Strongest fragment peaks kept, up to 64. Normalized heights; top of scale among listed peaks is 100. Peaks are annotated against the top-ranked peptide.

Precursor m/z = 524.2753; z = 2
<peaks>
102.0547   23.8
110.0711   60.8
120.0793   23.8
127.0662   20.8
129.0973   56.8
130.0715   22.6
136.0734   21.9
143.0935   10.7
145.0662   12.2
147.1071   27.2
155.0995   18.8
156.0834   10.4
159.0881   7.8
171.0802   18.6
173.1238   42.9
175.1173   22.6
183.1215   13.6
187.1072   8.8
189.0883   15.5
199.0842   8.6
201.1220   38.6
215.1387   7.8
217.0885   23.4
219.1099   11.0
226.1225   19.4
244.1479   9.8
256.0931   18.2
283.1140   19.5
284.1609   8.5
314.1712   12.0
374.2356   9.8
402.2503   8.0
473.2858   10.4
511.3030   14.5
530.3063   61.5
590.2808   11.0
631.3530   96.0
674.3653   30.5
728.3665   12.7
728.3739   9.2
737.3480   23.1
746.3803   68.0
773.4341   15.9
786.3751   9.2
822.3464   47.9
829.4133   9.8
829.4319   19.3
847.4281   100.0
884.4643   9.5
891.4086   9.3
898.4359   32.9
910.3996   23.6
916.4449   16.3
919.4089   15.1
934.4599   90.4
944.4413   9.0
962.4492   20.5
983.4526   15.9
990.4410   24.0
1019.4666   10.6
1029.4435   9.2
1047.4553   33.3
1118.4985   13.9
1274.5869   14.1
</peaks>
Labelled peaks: 175.12 -> y1+, 402.25 -> y3+, 473.29 -> y4+, 530.31 -> y5+, 631.35 -> y6+, 746.38 -> y7+, 847.43 -> y8+, 934.46 -> y9+, 201.12 -> b2+, 728.37 -> y7-H2O+, 829.41 -> y8-H2O+, 916.44 -> y9-H2O+, 284.16 -> b3-H2O+
Sequence: LSTDTGANLR (confidence 0.99)
Monoisotopic mass: 1046.5356 Da
Error: +0.4 ppm
Share of listed intensity explained: 36%
Bond coverage: 8 of 9
Order not fixed by the main ion series: N8-L9

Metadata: Digestion protease: trypsin.